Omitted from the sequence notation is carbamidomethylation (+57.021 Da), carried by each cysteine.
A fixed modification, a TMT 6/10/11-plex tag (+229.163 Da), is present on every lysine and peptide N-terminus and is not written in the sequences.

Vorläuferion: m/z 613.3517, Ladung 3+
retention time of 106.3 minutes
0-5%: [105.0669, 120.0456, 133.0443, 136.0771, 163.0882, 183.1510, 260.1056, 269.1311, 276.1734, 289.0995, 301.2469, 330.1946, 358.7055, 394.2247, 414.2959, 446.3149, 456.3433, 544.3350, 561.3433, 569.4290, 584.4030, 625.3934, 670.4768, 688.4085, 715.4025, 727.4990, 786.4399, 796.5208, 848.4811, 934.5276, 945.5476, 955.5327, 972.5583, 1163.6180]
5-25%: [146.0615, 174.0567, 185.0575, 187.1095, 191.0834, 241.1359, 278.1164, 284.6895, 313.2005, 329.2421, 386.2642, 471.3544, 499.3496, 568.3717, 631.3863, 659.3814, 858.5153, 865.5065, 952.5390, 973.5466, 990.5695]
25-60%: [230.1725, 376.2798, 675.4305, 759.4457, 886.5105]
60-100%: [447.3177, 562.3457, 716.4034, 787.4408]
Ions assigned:
y1 +K 376.2798
y2 +A 447.3177
y3 +D 562.3457
y4 +L 675.4305
y5 +W(+3.99) 865.5065
y6 +S 952.5390
b1 +V 329.2421
b2 +G 386.2642
b3 +L 499.3496
b4 +C 659.3814
b5 +G 716.4034
b6 +A 787.4408
b7 +V 886.5105
b8 +S 973.5466
b9 +W(+3.99) 1163.6180
y3-H2O 544.3350
y5-NH3 848.4811
y6-H2O 934.5276
b8-H2O 955.5327
a1 301.2469
a3 471.3544
a4 631.3863
a5 688.4085
a6 759.4457
a7 858.5153
a8 945.5476
int. VS 187.1095
int. SW(+3.99)-H2O 260.1056
int. SW(+3.99) 278.1164
int. CGA 289.0995
immonium C(cam) 133.0443
cleaved tag 230.1725
Proposed sequence: VGLCGAVSW(+3.99)LDAK (0.90)
Theoretical neutral mass: 1837.0174 Da | Error: +8.7 ppm | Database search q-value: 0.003 | From protein: CO-methylating acetyl-CoA synthase (Dhaf_2797, B8FXA2) | Taxon: Desulfitobacterium hafniense | Measured neutral mass: 1837.033 Da | Stretches of unproven order: none

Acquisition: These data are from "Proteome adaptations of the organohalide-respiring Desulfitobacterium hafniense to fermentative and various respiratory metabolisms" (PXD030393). Sample: Desulfitobacterium hafniense DCB-2. The sample: strain: DCB-2; material: cells; extract: OFF-Gel peptide fraction; fraction: 07. The protease used was trypsin. Precursors were fragmented using HCD; instrument: Orbitrap Fusion Lumos.